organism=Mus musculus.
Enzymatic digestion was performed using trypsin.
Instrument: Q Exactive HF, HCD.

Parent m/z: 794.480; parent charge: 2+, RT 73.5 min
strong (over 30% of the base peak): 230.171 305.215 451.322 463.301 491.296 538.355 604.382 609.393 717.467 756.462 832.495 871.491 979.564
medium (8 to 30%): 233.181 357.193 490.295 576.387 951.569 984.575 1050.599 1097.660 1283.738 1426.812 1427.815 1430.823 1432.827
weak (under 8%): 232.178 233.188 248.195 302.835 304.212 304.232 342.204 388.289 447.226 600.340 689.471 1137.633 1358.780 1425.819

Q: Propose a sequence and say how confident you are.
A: [TMTpro]-WLLDFASK[TMTpro]
Reliability: 99%
Alternatives: nothing close

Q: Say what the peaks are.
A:
  491.296 b1
  832.495 b4
  604.382 b2
  756.462 y4
  538.355 y2
  463.301 a1
  305.215 tag ion
  871.491 y5
  609.393 y3
  979.564 b5
  717.467 b3
  451.322 y1
  984.575 y6
  1050.599 b6
  1097.660 y7
  576.387 a2
  951.569 a5
  1137.633 b7
  689.471 a3
  342.204 int(LLD)
  447.226 int(LDFA)

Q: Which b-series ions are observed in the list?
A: b1, b2, b3, b4, b5, b6 and b7.